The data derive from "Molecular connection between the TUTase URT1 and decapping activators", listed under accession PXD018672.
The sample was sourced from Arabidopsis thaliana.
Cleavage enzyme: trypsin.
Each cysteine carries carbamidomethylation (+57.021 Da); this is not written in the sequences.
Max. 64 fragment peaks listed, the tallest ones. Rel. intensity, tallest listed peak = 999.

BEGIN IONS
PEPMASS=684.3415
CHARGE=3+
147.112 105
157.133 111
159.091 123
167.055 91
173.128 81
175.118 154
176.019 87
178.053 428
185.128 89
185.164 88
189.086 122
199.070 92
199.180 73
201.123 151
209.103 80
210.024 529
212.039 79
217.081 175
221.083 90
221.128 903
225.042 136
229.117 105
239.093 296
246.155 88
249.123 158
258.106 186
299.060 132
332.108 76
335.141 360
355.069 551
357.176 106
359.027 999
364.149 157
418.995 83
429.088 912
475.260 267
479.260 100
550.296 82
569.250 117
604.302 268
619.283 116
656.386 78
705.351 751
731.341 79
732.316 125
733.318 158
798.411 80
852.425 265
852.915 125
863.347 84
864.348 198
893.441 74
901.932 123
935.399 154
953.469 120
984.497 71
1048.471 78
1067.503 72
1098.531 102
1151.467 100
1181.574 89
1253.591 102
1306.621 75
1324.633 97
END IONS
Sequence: TFDLIHAWNTFTETQAR
Estimated probability: 90%
Also possible: nothing close
Modified residues: none | Elemental formula: C93H135N25O28 | Monoisotopic mass: 2049.9908 Da | Explained intensity: 36% | Bond coverage: 13 of 16 | Residues the ladder does not order: T1-F2, T14-Q15
What each peak is: 175.118 [y1] | 246.155 [y2] | 475.260 [y4] | 604.302 [y5] | 705.351 [y6] | 852.425 [y7] | 953.469 [y8] | 1067.503 [y9] | 1253.591 [y10] | 1324.633 [y11] | 731.341 [y12^2] | 901.932 [y15^2] | 249.123 [b2] | 364.149 [b3] | 798.411 [b7] | 984.497 [b8] | 1098.531 [b9] | 1306.621 [y11-H2O] | 893.441 [y15-NH3^2] | 1181.574 [b10-H2O] | 221.128 [a2] | 479.260 [internal DLIH] | 159.091 [Imm-W]